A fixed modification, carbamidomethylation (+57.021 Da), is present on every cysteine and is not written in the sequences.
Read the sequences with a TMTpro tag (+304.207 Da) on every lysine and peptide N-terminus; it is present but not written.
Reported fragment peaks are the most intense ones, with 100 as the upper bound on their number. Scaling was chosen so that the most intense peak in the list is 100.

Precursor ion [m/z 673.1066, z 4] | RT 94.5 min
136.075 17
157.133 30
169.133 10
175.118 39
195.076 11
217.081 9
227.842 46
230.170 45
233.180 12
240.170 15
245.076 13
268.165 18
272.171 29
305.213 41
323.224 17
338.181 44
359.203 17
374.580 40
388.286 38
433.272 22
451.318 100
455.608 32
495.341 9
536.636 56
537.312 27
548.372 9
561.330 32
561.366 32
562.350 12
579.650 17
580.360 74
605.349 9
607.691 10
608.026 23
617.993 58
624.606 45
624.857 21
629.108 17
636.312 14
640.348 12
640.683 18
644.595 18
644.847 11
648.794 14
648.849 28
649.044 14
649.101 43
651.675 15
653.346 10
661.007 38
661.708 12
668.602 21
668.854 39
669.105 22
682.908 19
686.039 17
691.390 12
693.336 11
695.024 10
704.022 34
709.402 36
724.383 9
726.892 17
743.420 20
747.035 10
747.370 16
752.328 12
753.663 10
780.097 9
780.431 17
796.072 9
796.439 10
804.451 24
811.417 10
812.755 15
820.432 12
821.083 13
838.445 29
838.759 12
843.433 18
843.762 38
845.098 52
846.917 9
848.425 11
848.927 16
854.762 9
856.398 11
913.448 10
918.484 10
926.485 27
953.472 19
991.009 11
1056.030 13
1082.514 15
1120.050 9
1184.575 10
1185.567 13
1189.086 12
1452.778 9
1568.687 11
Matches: {"RLKDQDQDEDEEEK": "99%"}
Modified residues: only the fixed ones | Formula: C94[13C]21H188N24[15N]6O42 | Monoisotopic mass: 2688.4024 Da | Matched intensity: 41% | Protein match: General transcription factor IIF subunit 1 (GTF2F1, P35269)
What each peak is: [(451.318, "y1"), (580.360, "y2"), (709.402, "y3"), (838.445, "y4"), (953.472, "y5"), (1082.514, "y6"), (1568.687, "y10"), (561.366, "b4++"), (374.580, "b4+++"), (682.908, "b6++"), (455.608, "b6+++"), (804.451, "b8++"), (536.636, "b8+++"), (579.650, "b9+++"), (926.485, "b10++"), (617.993, "b10+++"), (991.009, "b11++"), (661.007, "b11+++"), (704.022, "b12+++"), (1120.050, "b13++"), (747.035, "b13+++"), (562.350, "y2-H2O"), (691.390, "y3-H2O"), (820.432, "y4-H2O"), (495.341, "b3-NH3++"), (668.602, "precursor-H2O++++"), (668.854, "precursor-NH3++++"), (305.213, "whole tag"), (669.105, "precursor-NH3++++ M+1"), (747.370, "b13+++ M+1")]

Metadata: The sample was prepared from Homo sapiens. The sample: method: TMTpro 18-plex, Orbitrap HCD MS2. The enzyme used for digestion was trypsin. Fragmentation was carried out by HCD.